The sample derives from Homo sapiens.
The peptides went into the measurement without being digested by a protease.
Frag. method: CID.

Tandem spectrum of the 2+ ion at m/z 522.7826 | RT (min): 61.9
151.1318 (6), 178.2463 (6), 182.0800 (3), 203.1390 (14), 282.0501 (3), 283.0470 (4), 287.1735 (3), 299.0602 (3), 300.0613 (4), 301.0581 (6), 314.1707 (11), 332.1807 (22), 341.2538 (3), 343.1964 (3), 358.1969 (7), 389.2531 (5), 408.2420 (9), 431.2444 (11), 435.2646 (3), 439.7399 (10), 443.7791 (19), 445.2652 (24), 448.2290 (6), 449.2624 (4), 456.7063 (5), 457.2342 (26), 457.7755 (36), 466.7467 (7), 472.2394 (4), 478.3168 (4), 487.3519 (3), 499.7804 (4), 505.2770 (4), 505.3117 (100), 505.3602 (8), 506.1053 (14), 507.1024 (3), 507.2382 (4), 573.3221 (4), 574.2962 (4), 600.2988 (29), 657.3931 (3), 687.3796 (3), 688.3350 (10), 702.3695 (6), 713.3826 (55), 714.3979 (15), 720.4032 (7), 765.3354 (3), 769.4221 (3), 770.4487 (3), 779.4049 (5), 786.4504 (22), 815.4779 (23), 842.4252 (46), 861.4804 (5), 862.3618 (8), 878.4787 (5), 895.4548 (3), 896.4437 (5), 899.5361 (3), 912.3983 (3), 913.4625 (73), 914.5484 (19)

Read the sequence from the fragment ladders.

Precursor m/z = 522.7826, charge = 2+, neutral mass = 1043.551 Da.

y series, read from the C-terminus, starting from water plus a proton (19.018):
y2 203.1390: +184.1212 = a gap (could be A + L/I, in either order)
y3 332.1807: +129.0417 = E
y4 445.2652: +113.0845 = L/I
y5 573.3221: +128.0569 = Q
y6 702.3695: +129.0474 = E
Intact peptide (MH+) less the final y ion: 342.19 = a gap (could be R + W, in either order)

The b ions, taken from the N-terminus, build up from a proton (1.007):
b 343.1964: +342.1891 = a gap (could be R + W, in either order)
b 472.2394: +129.0430 = E
b 600.2988: +128.0594 = Q
b 713.3826: +113.0838 = L/I
b 842.4252: +129.0426 = E
b 913.4625: +71.0373 = A
Subtracting water and the last b ion from MH+: 113.08 = L/I

These steps get as far as {342.1891}EQLEAL, leaving the gaps open. Leu and Ile weigh the same, so both are written L.

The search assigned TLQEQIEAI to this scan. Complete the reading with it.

TLQ accounts for the 342.1891 gap (calc. 342.190).
Peptide mass: 1043.550 Da (calculated).

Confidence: almost certain
Fragment assignments: 203.14 is y2 | 314.17 is y3-H2O | 332.18 is y3 | 343.20 is b3 | 445.27 is y4 | 472.24 is b4 | 573.32 is y5 | 600.30 is b5 | 702.37 is y6 | 713.38 is b6 | 842.43 is b7 | 895.45 is b8-H2O | 896.44 is b8-NH3 | 913.46 is b8
Likely co-fragmented peptide: KLFQGQLVL/2 at m/z 523.32, with 389.25 is b3 | 657.39 is y6 | 815.48 is b7 | 914.55 is b8